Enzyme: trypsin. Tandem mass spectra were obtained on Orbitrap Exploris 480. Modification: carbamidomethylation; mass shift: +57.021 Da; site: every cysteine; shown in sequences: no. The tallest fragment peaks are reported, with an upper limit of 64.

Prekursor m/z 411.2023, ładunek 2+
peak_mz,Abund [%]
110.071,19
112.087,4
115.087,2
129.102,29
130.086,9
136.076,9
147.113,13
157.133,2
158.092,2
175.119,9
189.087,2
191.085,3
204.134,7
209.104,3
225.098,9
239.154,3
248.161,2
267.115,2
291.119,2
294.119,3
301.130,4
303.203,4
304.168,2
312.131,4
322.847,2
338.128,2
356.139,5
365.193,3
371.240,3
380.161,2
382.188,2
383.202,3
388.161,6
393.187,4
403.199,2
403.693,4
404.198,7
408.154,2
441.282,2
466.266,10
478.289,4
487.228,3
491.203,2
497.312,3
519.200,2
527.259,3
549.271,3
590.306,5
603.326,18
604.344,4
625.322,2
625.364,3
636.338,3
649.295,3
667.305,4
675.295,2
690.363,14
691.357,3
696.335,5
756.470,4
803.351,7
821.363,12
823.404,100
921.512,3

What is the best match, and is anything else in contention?
MSHYVGK (prob. 0.99)

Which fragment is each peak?
110.071 = imm(H); 129.102 = y1-H2O; 130.086 = y1-NH3; 136.076 = imm(Y); 147.113 = y1; 191.085 = a2; 204.134 = y2; 303.203 = y3; 338.128 = b3-H2O; 356.139 = b3; 388.161 = internal SHY; 466.266 = y4; 487.228 = internal SHYV; 519.200 = b4; 603.326 = y5; 675.295 = b6; 690.363 = y6

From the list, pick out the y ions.
y1, y2, y3, y4, y5 and y6.

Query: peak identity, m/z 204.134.
The peak at m/z 204.134 is the ion y2, which here means the last 2 residues (GK), charge 1+.

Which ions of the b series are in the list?
b3, b4 and b6.